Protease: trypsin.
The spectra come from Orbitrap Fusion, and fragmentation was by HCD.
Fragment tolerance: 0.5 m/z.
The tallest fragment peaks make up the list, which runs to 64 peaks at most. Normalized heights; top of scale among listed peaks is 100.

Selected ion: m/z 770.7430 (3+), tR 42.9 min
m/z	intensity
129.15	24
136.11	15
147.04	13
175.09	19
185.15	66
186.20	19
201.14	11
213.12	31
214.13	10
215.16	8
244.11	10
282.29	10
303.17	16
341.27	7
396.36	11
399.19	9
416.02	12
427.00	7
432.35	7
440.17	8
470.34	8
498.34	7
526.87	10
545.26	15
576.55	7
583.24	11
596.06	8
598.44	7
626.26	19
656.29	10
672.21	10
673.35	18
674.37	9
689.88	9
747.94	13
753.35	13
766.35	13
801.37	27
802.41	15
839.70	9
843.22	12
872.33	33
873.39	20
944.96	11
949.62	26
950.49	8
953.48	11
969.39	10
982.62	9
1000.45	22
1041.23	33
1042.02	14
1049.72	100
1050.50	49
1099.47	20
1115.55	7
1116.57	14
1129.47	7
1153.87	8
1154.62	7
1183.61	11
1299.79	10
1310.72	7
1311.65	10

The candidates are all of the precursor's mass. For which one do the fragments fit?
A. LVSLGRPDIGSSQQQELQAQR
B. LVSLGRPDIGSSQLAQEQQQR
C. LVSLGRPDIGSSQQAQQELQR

The answer is C.

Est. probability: 99%
Assignments: {"y1": 175.09, "y2": 303.17, "y4": 545.26, "y5": 673.35, "y6": 801.37, "y7": 872.33, "y8": 1000.45, "y15²⁺": 843.22, "y17²⁺": 949.62, "y19²⁺": 1049.72, "y20²⁺": 1099.47, "b2": 213.12, "b5": 470.34, "b6": 626.26, "b13": 1310.72, "y3-NH3": 399.19, "a2": 185.15, "a6": 598.44, "a12": 1154.62, "b12-NH3²⁺ or b12-H2O²⁺": 583.24, "y5-NH3 or b13²⁺": 656.29, "y5 isotope": 674.37, "y6 isotope": 802.41, "y7 isotope": 873.39}